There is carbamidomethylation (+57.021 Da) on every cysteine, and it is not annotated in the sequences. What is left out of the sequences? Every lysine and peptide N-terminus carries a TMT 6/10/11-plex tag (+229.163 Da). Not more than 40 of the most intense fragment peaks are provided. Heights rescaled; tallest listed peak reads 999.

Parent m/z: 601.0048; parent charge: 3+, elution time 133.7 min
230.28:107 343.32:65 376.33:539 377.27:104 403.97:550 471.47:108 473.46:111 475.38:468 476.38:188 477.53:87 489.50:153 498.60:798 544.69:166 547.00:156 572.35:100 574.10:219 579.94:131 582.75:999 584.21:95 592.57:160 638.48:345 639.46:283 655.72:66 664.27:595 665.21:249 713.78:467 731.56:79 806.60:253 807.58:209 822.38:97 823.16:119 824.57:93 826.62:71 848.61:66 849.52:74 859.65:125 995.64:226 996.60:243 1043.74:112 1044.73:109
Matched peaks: 376.33 (y1+); 475.38 (y2+); 638.48 (y3+); 806.60 (y5+); 403.97 (y5++); 343.32 (b1+); 848.61 (b5+); 995.64 (b6+); 498.60 (b6++); 547.00 (b7++); 582.75 (b8++); 664.27 (b9++); 713.78 (b10++); 489.50 (b6-H2O++); 377.27 (y1+ isotope); 476.38 (y2+ isotope)
Proposed sequence: LYDLNM[Oxidation]PAYVK (prob. 99%)
PTMs: oxidation on M6; Chemical formula: C78[13C]8H135N15[15N]2O22S; Calculated mass: 1799.9897 Da; Share of listed intensity explained: 65%; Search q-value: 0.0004; From protein: SH2/SH3 adapter protein NCK1 (NCK1, P16333); Organism: Homo sapiens; Neutral mass: 1799.993 Da; Residues the ladder does not order: Y2-N5

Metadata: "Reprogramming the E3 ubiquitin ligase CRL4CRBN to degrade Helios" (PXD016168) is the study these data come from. The sample comes from Homo sapiens. Recorded for this sample: run type: fraction series; strain: Jurkat; material: cells; health: T-cell acute lymphoblastic leukemia cell line; time: 4 hours; tmt channels: vehicle (DMSO) x3, ALV1 1 µM, ALV2 1 µM; fraction: 20. Protease: trypsin. The fragmentation method was CID, and the measurements were made on Orbitrap Fusion Lumos. The fragment scans are low resolution (about ±0.5 m/z).